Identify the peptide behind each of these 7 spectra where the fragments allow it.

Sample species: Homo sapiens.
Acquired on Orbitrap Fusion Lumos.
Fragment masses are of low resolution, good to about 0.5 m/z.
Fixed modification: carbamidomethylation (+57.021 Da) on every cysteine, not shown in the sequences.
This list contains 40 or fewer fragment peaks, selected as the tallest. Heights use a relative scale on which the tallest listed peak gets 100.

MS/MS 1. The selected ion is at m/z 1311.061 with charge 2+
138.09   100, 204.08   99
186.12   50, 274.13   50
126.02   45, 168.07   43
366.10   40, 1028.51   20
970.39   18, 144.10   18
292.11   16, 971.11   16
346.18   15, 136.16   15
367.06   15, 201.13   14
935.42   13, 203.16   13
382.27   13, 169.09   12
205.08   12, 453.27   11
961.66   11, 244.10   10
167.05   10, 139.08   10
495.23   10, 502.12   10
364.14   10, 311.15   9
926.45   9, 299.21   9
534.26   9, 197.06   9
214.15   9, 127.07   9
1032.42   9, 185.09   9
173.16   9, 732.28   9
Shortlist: unknown

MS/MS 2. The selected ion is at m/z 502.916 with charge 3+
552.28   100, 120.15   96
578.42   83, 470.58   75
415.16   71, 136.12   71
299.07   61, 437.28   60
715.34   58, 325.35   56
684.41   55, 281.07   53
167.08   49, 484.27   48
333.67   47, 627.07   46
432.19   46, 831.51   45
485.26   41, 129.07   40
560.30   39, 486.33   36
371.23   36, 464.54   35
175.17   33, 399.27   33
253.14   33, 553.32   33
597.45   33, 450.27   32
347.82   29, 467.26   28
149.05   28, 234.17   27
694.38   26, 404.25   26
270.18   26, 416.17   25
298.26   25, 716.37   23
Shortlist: not identified

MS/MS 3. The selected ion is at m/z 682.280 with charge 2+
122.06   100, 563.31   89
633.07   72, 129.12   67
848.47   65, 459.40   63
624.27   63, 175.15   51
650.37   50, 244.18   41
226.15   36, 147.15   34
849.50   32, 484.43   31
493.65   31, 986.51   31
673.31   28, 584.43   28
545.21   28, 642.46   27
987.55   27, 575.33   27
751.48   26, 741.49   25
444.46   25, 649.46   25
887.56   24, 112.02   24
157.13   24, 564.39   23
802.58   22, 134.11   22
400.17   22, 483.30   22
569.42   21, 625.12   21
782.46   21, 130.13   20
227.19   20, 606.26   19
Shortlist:
#1 SSSSS(+79.97)PTSPGSFR (35%)
#2 SS(+79.97)SSSPTSPGSFR (30%)
#3 S(+79.97)SSSSPTSPGSFR (20%)
#4 SSS(+79.97)SSPTSPGSFR (5%)
Same sequence; the site is what is uncertain.
Peak labels for the leading candidate: 147.15 [a2+], 157.13 [b2-H2O+ or y1-H2O+], 175.15 [y1+ or b2+], 244.18 [b3-H2O+], 459.40 [y9-H3PO4++], 563.31 [y5+], 564.39 [y5+ 13C], 633.07 [parent-H3PO4++], 650.37 [y6+], 673.31 [parent-H2O++], 751.48 [y7+], 848.47 [y8+], 849.50 [y8+ 13C]

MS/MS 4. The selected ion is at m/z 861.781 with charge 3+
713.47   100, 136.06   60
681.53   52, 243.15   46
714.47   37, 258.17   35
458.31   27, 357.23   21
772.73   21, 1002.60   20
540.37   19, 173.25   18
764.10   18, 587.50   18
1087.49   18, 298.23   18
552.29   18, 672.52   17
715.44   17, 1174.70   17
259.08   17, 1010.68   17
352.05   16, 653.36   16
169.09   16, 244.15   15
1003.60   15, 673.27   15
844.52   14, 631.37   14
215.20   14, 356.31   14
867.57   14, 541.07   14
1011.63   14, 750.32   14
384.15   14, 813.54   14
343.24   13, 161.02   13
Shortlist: no confident match

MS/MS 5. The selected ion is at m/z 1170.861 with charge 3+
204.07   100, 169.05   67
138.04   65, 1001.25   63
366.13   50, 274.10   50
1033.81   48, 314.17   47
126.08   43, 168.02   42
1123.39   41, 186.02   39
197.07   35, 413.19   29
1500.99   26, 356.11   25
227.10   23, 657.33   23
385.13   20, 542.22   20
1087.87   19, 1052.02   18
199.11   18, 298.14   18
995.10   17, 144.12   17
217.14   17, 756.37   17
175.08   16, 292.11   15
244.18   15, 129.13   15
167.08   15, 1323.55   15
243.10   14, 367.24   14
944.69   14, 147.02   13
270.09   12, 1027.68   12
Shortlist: no peptide assigned

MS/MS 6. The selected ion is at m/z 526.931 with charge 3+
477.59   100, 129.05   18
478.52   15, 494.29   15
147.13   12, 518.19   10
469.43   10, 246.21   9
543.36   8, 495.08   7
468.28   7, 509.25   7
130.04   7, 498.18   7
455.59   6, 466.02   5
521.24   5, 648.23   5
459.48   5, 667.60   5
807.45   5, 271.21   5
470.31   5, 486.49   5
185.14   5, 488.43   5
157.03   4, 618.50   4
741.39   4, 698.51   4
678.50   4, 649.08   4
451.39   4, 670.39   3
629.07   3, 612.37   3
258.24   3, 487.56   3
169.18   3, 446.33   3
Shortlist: unidentified

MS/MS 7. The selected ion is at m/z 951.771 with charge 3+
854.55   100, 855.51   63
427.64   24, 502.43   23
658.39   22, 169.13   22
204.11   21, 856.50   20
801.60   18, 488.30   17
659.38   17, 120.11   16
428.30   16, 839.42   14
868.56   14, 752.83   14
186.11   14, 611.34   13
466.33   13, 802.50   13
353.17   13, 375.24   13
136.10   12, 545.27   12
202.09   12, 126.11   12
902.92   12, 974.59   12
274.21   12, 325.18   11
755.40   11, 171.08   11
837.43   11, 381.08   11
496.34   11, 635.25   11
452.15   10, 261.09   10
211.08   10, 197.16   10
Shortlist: none found